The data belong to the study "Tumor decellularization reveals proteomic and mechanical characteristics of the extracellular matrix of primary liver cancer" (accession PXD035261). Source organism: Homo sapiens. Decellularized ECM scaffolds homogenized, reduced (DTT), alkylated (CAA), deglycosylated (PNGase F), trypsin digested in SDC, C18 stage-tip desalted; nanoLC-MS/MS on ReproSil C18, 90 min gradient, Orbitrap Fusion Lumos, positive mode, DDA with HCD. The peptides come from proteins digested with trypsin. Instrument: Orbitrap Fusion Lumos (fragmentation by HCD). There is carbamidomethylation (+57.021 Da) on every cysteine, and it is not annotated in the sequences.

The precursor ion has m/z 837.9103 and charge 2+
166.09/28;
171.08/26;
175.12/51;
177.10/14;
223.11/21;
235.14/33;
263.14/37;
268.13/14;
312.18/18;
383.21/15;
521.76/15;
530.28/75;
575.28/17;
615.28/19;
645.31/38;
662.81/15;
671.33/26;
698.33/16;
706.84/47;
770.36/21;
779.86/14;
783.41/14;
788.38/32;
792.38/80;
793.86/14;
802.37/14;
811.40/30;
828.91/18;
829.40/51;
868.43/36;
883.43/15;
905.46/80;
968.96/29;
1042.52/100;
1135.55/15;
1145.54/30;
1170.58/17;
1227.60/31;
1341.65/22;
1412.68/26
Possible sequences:
1) VYANGQHLFDFAHR (0.99)
Calculated mass: 1673.8063 Da
Matched intensity: 78%
Bond coverage: 13 of 13
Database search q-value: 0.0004
Protein match: Galectin-4 (LGALS4, P56470)
Protein positions: 287-300
Taxon: Homo sapiens
Order taken from the database: none
Fragment ions:
- y1 +R, 175.12
- y2 +H, 312.18
- y3 +A, 383.21
- y4 +F, 530.28
- y5 +D, 645.31
- y6 +F, 792.38
- y7 +L, 905.46
- y8 +H, 1042.52
- y8 2+, 521.76
- y9 +Q, 1170.58
- y10 +G, 1227.60
- y11 +N, 1341.65
- y11 2+, 671.33
- y12 +A, 1412.68
- y12 2+, 706.84
- y13 2+ +Y, 788.38
- b2 +VY, 263.14
- b7, 770.36
- b8 +L, 883.43
- b10 +FD, 1145.54
- y11-NH3 2+, 662.81
- y12-NH3 2+, 698.33
- y13-NH3 2+, 779.86
- b6-H2O, 615.28
- a2, 235.14
- prec-H2O 2+, 828.91
- prec-NH3 2+, 829.40